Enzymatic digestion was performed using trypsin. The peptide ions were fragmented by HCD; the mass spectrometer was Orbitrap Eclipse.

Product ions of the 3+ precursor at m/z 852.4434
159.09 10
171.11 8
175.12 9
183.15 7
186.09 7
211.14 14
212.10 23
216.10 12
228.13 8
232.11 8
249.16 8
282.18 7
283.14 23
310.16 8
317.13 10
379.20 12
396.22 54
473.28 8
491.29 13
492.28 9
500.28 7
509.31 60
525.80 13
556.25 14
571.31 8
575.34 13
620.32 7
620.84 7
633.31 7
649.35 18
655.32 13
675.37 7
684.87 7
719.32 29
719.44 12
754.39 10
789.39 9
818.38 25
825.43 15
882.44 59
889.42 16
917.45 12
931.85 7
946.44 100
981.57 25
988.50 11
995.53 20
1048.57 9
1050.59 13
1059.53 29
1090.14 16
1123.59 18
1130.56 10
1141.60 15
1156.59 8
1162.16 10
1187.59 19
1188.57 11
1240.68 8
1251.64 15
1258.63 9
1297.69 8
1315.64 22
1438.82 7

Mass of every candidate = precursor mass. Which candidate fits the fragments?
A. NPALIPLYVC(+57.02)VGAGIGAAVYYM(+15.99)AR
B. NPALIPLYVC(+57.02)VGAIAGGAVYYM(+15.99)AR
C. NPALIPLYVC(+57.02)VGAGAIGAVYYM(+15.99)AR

Option C: NPALIPLYVC(+57.02)VGAGAIGAVYYM(+15.99)AR.

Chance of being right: 0.99
Annotation:
int. IG 171.11
y1 175.12
int. IP-CO 183.15
int. GAG 186.09
int. IP 211.14
b2 212.10
int. VGA 228.13
int. PAL 282.18
b3 283.14
int. C(+57.02)VG 317.13
b4-NH3 379.20
b4 396.22
int. PLYV 473.28
b5-H2O 491.29
b5-NH3 492.28
b5 509.31
y4 556.25
int. PLYVC(+57.02) 633.31
y5-CH4SO 655.32
y5 719.32
b7 719.44
y6-CH4SO 754.39
y6 818.38
y7-CH4SO 825.43
y8-CH4SO 882.44
y7 889.42
y8 946.44
b9 981.57
y9-CH4SO 995.53
y9 1059.53
b10-H2O 1123.59
y10 1130.56
b10 1141.60
y11 1187.59
b11 1240.68
y13-CH4SO 1251.64
y12 1258.63
b12 1297.69
y13 1315.64